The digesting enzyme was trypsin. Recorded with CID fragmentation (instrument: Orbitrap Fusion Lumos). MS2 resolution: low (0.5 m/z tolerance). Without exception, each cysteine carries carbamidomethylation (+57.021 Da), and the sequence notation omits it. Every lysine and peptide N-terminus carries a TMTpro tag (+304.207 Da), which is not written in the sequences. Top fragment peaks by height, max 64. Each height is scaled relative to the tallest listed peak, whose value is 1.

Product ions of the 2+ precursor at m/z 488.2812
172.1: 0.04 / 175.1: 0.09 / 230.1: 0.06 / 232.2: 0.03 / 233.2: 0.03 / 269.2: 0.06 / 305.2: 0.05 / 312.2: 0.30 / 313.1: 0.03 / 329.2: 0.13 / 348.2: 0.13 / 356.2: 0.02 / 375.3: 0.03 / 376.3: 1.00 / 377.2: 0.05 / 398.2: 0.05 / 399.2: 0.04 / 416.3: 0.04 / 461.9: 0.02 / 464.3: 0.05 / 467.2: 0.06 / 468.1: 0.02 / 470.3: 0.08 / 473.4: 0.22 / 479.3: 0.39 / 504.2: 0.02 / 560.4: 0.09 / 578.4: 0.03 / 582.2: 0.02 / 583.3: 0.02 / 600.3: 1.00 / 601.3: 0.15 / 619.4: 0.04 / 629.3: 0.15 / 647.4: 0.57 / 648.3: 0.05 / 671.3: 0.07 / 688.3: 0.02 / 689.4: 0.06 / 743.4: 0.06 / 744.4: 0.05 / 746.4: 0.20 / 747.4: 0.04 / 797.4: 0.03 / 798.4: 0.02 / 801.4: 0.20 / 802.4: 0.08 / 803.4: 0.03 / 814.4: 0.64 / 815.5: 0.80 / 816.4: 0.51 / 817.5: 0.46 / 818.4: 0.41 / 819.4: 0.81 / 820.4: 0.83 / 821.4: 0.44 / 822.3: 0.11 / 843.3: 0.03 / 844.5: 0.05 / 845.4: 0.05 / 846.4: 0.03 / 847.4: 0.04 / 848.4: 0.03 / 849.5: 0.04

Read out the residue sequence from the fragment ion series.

From precursor m/z 488.2812 and charge 2+, the neutral mass comes to 974.548 Da.

The y ladder begins at 19.018 (water plus a proton) and is read from the C-terminus:
y1 175.1: +156.1 = R
y2 232.2: +57.1 = G
y3 329.2: +97.0 = P
y4 416.3: +87.1 = S
y6 600.3: +184.0 = a gap consistent with A + L/I, or P + S
Mass difference, last y ion to MH+: 375.3 = A with the terminal +304.21

b series, N-terminal end first, starting from the mass of a proton (1.007):
b1 376.3: +375.3 = A with the terminal +304.21
b2 473.4: +97.1 = P
b3 560.4: +87.0 = S
b4 647.4: +87.0 = S
b6 801.4: +154.0 = a gap consistent with G + P
What is left from the last b ion to MH+ less water: 156.1 = R

The sequence assigned to this spectrum is APSSPGR, and its computed mass is 974.547 Da.

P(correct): 99%
Peaks accounted for:
175.1 y1
232.2 y2
329.2 y3
416.3 y4
600.3 y6
376.3 b1
473.4 b2
560.4 b3
647.4 b4
801.4 b6
312.2 y3-17
398.2 y4-18
583.3 y6-17
629.3 b4-18
348.2 a1
619.4 a4
479.3 precursor-18^2+
377.2 b1 isotope
601.3 y6 isotope
648.3 b4 isotope
802.4 b6 isotope